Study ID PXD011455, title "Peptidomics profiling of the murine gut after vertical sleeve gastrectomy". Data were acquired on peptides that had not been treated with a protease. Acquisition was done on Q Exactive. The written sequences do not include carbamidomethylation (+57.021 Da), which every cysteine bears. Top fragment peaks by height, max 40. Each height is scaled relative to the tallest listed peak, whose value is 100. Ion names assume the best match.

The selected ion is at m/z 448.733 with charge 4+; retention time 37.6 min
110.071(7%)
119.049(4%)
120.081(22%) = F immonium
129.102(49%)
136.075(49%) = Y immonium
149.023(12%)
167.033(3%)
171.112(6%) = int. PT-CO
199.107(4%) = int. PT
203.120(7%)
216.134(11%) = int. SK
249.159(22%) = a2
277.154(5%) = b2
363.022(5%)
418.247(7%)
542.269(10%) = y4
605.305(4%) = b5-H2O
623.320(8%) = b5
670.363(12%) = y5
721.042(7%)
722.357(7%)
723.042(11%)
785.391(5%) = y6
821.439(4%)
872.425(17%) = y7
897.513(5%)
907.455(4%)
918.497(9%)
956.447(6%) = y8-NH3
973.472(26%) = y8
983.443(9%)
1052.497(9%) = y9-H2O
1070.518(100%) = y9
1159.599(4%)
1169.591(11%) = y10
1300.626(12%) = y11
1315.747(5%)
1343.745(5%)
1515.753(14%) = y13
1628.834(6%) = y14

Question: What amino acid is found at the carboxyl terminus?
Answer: Residue: tyrosine (Y).

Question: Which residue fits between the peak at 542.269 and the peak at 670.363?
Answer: A gap of 128.094 fits lysine (K), residue mass 128.095.

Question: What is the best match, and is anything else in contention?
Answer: YISKMVPTSDKGRFY
Confidence in the match: 99%

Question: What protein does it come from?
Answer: Elongation factor 2 (Eef2, P58252), residues 397 to 411.

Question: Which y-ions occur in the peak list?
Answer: y4, y5, y6, y7, y8, y9, y10, y11, y13 and y14.

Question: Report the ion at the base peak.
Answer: m/z: 1070.518 | Ion: y9 | Description: the last 9 residues (PTSDKGRFY), charge 1+